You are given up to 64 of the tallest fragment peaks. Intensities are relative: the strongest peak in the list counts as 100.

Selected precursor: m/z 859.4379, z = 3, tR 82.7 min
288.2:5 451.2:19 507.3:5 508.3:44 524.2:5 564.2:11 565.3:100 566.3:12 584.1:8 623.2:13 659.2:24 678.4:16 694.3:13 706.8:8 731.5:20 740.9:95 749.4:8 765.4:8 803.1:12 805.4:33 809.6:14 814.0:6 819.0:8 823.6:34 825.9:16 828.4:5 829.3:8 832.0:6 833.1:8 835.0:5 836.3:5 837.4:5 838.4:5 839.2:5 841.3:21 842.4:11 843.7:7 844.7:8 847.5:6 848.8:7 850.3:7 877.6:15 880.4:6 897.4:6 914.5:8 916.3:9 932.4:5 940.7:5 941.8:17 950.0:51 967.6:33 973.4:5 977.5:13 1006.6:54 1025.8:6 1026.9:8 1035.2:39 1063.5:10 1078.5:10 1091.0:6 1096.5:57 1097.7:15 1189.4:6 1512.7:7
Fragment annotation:
y1: 451.2
y2: 508.3
y3: 565.3
y4: 678.4
y5: 749.4
y11++: 740.9
y12++: 805.4
y13++: 848.8
y14++: 877.6
y15++: 941.8
y16++: 977.5
y18++: 1091.0
b5: 524.2
b6: 623.2
b7: 694.3
b8: 823.6
b9: 880.4
b10: 967.6
b11: 1096.5
b15: 1512.7
b17++: 914.5
b18++: 950.0
b19++: 1006.6
b20++: 1035.2
b21++: 1063.5
y5-H2O: 731.5
b5-NH3: 507.3
b11-H2O: 1078.5
b16-H2O++ or b16-NH3++: 841.3
y3 M+1: 566.3
Rank 1: AQPVQVAEGSEPDGFWEALGGK(+304.21) [99%]
Calculated monoisotopic mass: 2575.2879 Da
Backbone bonds with an ion: 14 of 21
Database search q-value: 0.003
Organism: Homo sapiens
Precursor neutral mass: 2575.292 Da
Order not shown by the fragments: A1-V4, P12-F15, W16-E17

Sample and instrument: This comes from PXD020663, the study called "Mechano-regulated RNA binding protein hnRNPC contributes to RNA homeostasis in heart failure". Biological source: Homo sapiens. Digested with trypsin. Measured on Orbitrap Fusion Lumos (CID). Expect fragment mass errors of up to 0.5 m/z.